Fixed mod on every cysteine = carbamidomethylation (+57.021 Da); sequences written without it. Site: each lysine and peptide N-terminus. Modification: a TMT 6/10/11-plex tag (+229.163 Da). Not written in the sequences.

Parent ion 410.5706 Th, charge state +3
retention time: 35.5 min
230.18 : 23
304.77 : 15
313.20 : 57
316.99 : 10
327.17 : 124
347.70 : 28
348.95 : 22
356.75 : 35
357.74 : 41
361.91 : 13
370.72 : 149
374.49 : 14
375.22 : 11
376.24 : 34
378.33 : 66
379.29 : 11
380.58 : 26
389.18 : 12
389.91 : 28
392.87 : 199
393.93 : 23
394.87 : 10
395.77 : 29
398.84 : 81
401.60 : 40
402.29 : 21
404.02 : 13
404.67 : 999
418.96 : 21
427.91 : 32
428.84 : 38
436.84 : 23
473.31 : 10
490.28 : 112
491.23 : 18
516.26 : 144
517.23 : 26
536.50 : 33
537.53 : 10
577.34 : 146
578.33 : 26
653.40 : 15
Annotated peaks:
| m/z | ion |
|---|---|
| 376.24 | y(1) +K |
| 490.28 | y(2) +N |
| 577.34 | y(3) +S |
| 357.74 | y(4)++ +H |
| 516.26 | b(3) +TGQ |
| 327.17 | b(4)++ +H |
| 370.72 | b(5)++ +S |
| 427.91 | b(6)++ +N |
| 404.67 | prec-H2O+++ |
| 491.23 | y(2) iso1 |
| 517.23 | b(3) iso1 |
| 578.33 | y(3) iso1 |
Ranking:
  TGQHSNK - 90%
Chemical formula: C46[13C]8H90N14[15N]2O16; Calculated mass: 1228.6930 Da; Explained intensity: 66%; Backbone bonds with an ion: 4 of 6; Source protein: ATPase family AAA domain-containing protein 3A (Atad3a, Q3KRE0); Location: 439-445; Species: Rattus norvegicus; Measured neutral mass: 1228.690 Da

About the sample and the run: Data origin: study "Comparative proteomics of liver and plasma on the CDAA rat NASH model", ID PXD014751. The sample comes from Rattus norvegicus. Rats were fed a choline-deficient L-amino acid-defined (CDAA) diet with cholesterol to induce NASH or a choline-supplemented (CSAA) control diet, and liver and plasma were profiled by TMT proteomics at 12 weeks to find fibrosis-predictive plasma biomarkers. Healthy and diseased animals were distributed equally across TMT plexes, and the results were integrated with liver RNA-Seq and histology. The sample: strain: Han Wistar (RjHan:WI); time: 12 weeks on diet; diet: CDAA and CSAA animals mixed in one TMT plex. The protease here was trypsin. Tandem mass spectra were obtained on Orbitrap Fusion Lumos by means of CID fragmentation. Low-resolution MS/MS; allow 0.5 m/z on fragment masses.